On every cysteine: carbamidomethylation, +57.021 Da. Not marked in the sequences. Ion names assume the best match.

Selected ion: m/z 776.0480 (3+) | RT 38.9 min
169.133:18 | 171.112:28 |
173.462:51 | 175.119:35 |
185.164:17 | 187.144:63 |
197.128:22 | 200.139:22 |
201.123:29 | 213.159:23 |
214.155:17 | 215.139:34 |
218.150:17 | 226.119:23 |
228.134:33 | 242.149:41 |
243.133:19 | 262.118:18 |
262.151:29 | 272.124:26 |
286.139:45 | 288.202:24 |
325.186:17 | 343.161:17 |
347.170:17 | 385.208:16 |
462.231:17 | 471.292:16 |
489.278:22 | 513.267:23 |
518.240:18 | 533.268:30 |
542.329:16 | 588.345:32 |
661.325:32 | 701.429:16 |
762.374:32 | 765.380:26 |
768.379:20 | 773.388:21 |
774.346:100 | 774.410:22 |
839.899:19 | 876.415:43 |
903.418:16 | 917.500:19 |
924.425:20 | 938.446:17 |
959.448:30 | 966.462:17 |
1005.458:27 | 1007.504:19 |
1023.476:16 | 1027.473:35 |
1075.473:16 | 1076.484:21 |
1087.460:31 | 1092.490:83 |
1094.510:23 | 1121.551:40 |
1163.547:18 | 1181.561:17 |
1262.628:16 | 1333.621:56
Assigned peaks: 175.119 [y1 +R] | 262.151 [y2 +S] | 462.231 [y4 +AE] | 533.268 [y5 +A] | 661.325 [y6 +Q] | 762.374 [y7 +T] | 876.415 [y8 +N] | 1005.458 [y9 +E] | 1092.490 [y10 +S] | 243.133 [b2 +LE] | 1007.504 [b9] | 1121.551 [b10 +N] | 215.139 [a2] | 272.124 [internal AAE] | 343.161 [internal NLD]
Assignment: LEHTIANLDNISENTQAAESR - confident, 99%
Formula: C95H156N30O38; Calculated mass: 2325.1197 Da; Backbone bonds with an ion: 12 of 20; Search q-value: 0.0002; Neutral mass: 2325.122 Da; Order not shown by the fragments: L1-E2, H3-D9, A18-E19

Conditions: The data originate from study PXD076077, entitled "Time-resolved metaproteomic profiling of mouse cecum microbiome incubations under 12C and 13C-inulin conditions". enzyme=trypsin. The instrument was Orbitrap Fusion, and the fragmentation method was HCD.